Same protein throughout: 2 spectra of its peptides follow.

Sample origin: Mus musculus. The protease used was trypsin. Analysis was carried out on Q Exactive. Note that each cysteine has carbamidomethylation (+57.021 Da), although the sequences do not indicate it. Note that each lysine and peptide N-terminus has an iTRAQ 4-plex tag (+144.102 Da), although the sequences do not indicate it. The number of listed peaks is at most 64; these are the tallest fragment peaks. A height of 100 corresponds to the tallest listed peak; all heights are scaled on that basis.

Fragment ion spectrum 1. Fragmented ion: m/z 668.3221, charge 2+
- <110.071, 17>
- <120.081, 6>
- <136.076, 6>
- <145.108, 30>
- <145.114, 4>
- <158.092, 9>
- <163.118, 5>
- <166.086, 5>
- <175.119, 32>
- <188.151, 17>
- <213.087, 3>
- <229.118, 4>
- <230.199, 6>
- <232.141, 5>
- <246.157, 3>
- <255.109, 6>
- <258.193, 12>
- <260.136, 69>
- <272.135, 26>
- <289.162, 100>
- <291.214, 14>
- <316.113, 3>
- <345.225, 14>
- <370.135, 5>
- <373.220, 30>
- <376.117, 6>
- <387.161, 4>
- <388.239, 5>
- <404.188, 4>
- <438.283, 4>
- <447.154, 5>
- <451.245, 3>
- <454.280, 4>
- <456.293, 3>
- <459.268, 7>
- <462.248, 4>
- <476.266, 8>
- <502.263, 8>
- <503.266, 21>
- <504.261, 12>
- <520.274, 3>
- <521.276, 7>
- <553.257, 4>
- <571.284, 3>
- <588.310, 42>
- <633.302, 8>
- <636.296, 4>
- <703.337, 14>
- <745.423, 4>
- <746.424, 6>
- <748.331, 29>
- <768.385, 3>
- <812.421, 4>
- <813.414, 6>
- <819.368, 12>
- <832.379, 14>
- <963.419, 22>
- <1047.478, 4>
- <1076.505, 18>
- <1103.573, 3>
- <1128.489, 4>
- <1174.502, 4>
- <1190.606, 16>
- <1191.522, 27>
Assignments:
| m/z | ion |
|---|---|
| 289.162 | y2+ |
| 260.136 | b1+ |
| 588.310 | y5+ |
| 175.119 | y1+ |
| 145.108 | tag ion |
| 373.220 | b2+ |
| 748.331 | b5+ |
| 272.135 | y2-NH3+ |
| 963.419 | y8+ |
| 1076.505 | y9+ |
| 703.337 | y6+ |
| 345.225 | a2+ |
| 832.379 | y7+ |
| 819.368 | b6+ |
| 504.261 | b3+ |
| 158.092 | y1-NH3+ |
| 633.302 | b4+ |
| 476.266 | a3+ |
| 376.117 | internal-MED |
| 232.141 | a1+ |
| 447.154 | internal-MEDA |
| 1047.478 | b8+ |
| 387.161 | y3-NH3+ |
| 229.118 | internal-ID |
| 404.188 | y3+ |
| 316.113 | internal-EDA |
| 571.284 | y5-NH3+ |
Possible sequences:
1. DIMEDAIDNR, confident

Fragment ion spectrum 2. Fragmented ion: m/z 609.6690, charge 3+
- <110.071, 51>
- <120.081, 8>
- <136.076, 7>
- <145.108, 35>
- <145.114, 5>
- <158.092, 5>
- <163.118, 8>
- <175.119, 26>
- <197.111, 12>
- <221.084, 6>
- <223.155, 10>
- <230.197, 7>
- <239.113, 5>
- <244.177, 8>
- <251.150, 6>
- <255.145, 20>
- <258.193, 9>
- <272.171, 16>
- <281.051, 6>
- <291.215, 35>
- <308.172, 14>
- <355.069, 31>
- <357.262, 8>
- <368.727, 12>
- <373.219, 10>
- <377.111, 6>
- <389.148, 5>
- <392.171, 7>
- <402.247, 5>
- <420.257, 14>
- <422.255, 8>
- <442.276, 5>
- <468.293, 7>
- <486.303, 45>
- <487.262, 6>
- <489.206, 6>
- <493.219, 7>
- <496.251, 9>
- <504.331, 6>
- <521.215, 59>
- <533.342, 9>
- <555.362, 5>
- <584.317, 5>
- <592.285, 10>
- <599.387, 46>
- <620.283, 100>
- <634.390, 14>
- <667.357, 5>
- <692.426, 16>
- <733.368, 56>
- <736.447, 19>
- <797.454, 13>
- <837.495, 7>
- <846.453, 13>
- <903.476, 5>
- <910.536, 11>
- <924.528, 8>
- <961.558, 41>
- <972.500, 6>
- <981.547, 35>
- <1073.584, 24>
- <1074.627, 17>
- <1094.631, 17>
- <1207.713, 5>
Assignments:
| m/z | ion |
|---|---|
| 620.283 | b4+ |
| 521.215 | b3+ |
| 733.368 | b5+ |
| 110.071 | Imm-H |
| 599.387 | y5+ |
| 486.303 | y4+ |
| 145.108 | tag ion |
| 981.547 | y9+ |
| 175.119 | y1+ |
| 255.145 | y2-NH3+ |
| 736.447 | y6+ |
| 1094.631 | y10+ |
| 272.171 | y2+ |
| 846.453 | b6+ |
| 368.727 | y6++ |
| 373.219 | y3+ |
| 592.285 | a4+ |
| 223.155 | internal-HI-CO |
| 924.528 | y8+ |
| 392.171 | b2+ |
| 837.495 | y7+ |
| 468.293 | y4-H2O+ |
| 493.219 | a3+ |
| 972.500 | b8-H2O+ |
| 251.150 | internal-HI |
| 903.476 | b7+ |
| 239.113 | internal-TH |
| 389.148 | internal-CEV |
| 158.092 | y1-NH3+ |
| 1207.713 | y11+ |
Possible sequences:
1. SCEVIIGSTHILTPR, confident

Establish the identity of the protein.
Syntaxin-binding protein 3 (Stxbp3, Q60770).

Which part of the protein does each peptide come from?
DIMEDAIDNR (480-489), SCEVIIGSTHILTPR (557-571).

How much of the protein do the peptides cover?
Coverage by residue: 25 of 592 (4%).